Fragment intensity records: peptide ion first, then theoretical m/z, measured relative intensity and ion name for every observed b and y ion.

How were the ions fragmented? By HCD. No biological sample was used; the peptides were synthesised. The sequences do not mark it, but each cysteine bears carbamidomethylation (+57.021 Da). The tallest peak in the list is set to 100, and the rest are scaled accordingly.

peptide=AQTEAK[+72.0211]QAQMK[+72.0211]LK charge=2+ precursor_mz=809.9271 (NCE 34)
147.113 = 33 [y1]
200.103 = 96 [b2]
260.197 = 33 [y2]
301.151 = 28 [b3]
430.193 = 12 [b4]
460.313 = 54 [y3]
501.230 = 11 [b5]
559.816 = 7 [y8(2+)]
591.353 = 42 [y4]
701.346 = 14 [b6]
719.412 = 39 [y5]
790.449 = 100 [y6]
829.405 = 9 [b7]
918.508 = 70 [y7]
1118.624 = 52 [y8]
1189.661 = 75 [y9]
1318.703 = 36 [y10]
1419.751 = 55 [y11]

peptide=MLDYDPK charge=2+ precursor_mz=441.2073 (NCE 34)
147.113 = 24 [y1]
244.166 = 100 [y2]
245.132 = 6 [b2]
360.159 = 6 [b3]
522.256 = 24 [y4]
637.283 = 13 [y5]
750.367 = 6 [y6]

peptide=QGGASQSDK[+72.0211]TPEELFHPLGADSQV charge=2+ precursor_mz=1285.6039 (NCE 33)
186.087 = 13 [b2]
243.109 = 12 [b3]
246.145 = 5 [y2]
314.146 = 12 [b4]
401.178 = 16 [b5]
529.237 = 5 [b6]
576.262 = 4 [y6]
689.346 = 8 [y7]
731.295 = 9 [b8]
786.399 = 96 [y8]
923.458 = 23 [y9]
931.412 = 8 [b9]
1032.459 = 9 [b10]
1070.526 = 11 [y10]
1183.611 = 14 [y11]
1312.653 = 8 [y12]
1441.696 = 4 [y13]
1538.749 = 100 [y14]
1639.796 = 32 [y15]
1839.912 = 9 [y16]
1954.939 = 4 [y17]

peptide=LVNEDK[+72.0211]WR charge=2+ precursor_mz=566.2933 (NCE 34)
175.119 = 32 [y1]
213.160 = 14 [b2]
327.203 = 3 [b3]
361.198 = 7 [y2]
403.196 = 1 [y5(2+)]
456.245 = 2 [b4]
460.217 = 1 [y6(2+)]
561.314 = 18 [y3]
676.341 = 19 [y4]
771.388 = 5 [b6]
805.384 = 17 [y5]
919.427 = 100 [y6]
1018.495 = 15 [y7]

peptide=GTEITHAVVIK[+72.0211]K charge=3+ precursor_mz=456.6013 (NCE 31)
147.113 = 46 [y1]
159.076 = 96 [b2]
230.660 = 3 [y3(2+)]
280.194 = 7 [y4(2+)]
288.119 = 13 [b3]
329.729 = 1 [y5(2+)]
347.229 = 82 [y2]
401.203 = 1 [b4]
433.777 = 83 [y7(2+)]
460.313 = 48 [y3]
484.300 = 72 [y8(2+)]
511.287 = 1 [b10(2+)]
540.842 = 52 [y9(2+)]
559.381 = 69 [y4]
605.364 = 100 [y10(2+)]
639.310 = 2 [b6]
655.888 = 1 [y11(2+)]
658.450 = 50 [y5]
710.347 = 4 [b7]
729.487 = 64 [y6]
809.415 = 4 [b8]
866.546 = 13 [y7]
908.484 = 1 [b9]
967.594 = 10 [y8]
1021.568 = 1 [b10]

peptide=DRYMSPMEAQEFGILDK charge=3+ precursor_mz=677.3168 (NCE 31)
147.113 = 100 [y1]
218.103 = 3 [b3(2+)]
262.140 = 26 [y2]
375.224 = 49 [y3]
375.666 = 28 [b6(2+)]
435.199 = 21 [b3]
441.186 = 9 [b7(2+)]
475.253 = 12 [y8(2+)]
505.707 = 6 [b8(2+)]
545.329 = 18 [y5]
566.239 = 4 [b4]
575.293 = 8 [y10(2+)]
653.271 = 69 [b5]
692.398 = 39 [y6]
821.440 = 43 [y7]
881.364 = 34 [b7]
942.419 = 22 [b16(2+)]
949.499 = 31 [y8]
957.958 = 13 [y16(2+)]
1010.407 = 56 [b8]
1020.536 = 10 [y9]
1081.444 = 12 [b9]
1149.579 = 23 [y10]
1209.503 = 2 [b10]

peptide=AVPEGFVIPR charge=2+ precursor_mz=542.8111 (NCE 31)
171.113 = 20 [b2]
175.119 = 17 [y1]
272.172 = 25 [y2]
316.200 = 1 [y5(2+)]
385.256 = 12 [y3]
397.208 = 1 [b4]
454.230 = 1 [b5]
457.758 = 100 [y8(2+)]
484.324 = 25 [y4]
507.293 = 1 [y9(2+)]
601.298 = 2 [b6]
631.393 = 16 [y5]
688.414 = 99 [y6]
700.366 = 5 [b7]
813.451 = 1 [b8]
817.457 = 49 [y7]
910.503 = 1 [b9]
914.509 = 46 [y8]
1013.578 = 1 [y9]

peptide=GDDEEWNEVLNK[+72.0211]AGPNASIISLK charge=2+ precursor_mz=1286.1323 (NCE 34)
147.113 = 27 [y1]
260.197 = 16 [y2]
288.083 = 22 [b3]
347.229 = 67 [y3]
460.313 = 51 [y4]
546.168 = 14 [b5]
573.397 = 16 [y5]
660.429 = 30 [y6]
731.466 = 11 [y7]
732.247 = 14 [b6]
942.562 = 29 [y9]
999.583 = 100 [y10]
1070.620 = 61 [y11]
1270.737 = 20 [y12]
1384.779 = 19 [y13]
1497.864 = 22 [y14]
1596.932 = 9 [y15]

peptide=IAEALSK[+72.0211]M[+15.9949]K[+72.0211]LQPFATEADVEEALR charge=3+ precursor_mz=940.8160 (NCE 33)
175.119 = 100 [y1]
185.128 = 18 [b2]
288.203 = 22 [y2]
314.171 = 25 [b3]
385.208 = 16 [b4]
716.394 = 44 [y6]
724.357 = 24 [y13(2+)]
831.421 = 29 [y7]
902.458 = 47 [y8]
932.476 = 27 [b8]
1031.500 = 36 [y9]
1118.562 = 41 [y18(2+)]
1132.548 = 45 [y10]
1203.585 = 47 [y11]
1245.676 = 20 [b10]
1447.706 = 73 [y13]

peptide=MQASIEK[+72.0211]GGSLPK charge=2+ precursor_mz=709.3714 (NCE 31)
147.113 = 24 [y1]
244.166 = 64 [y2]
260.106 = 94 [b2]
331.143 = 43 [b3]
357.250 = 6 [y3]
418.175 = 12 [b4]
444.245 = 4 [y8(2+)]
444.282 = 4 [y4]
500.787 = 2 [y9(2+)]
531.250 = 1 [b10(2+)]
544.303 = 2 [y10(2+)]
558.325 = 25 [y6]
643.851 = 1 [y12(2+)]
660.302 = 7 [b6]
758.441 = 20 [y7]
860.418 = 4 [b7]
887.483 = 27 [y8]
1000.567 = 31 [y9]
1087.599 = 38 [y10]
1158.636 = 100 [y11]
1271.630 = 1 [b12]
1286.695 = 4 [y12]

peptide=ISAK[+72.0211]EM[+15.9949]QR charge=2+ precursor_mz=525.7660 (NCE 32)
175.119 = 37 [y1]
201.123 = 52 [b2]
301.163 = 1 [b5(2+)]
303.178 = 15 [y2]
390.189 = 29 [y5(2+)]
425.708 = 26 [y6(2+)]
438.710 = 5 [b7(2+)]
450.213 = 20 [y3]
469.224 = 16 [y7(2+)]
472.277 = 2 [b4]
579.255 = 57 [y4]
601.319 = 4 [b5]
748.355 = 6 [b6]
779.372 = 27 [y5]
850.409 = 100 [y6]
937.441 = 85 [y7]